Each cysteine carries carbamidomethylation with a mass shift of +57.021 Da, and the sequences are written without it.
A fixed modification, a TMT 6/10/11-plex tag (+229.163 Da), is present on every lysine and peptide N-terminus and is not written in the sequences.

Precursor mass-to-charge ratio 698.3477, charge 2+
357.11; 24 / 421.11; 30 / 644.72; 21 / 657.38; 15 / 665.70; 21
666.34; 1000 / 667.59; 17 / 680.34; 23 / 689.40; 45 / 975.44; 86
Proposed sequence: unassigned
Measured neutral mass: 1394.681 Da

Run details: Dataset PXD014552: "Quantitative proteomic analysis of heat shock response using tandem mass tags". The sample analysed here came from Saccharomyces cerevisiae. Sample details: run type: fraction series; method: TMT 2-plex, multinotch SPS-MS3, Orbitrap Fusion; fraction: fraction 15. The fragment scans are low resolution (about ±0.5 m/z).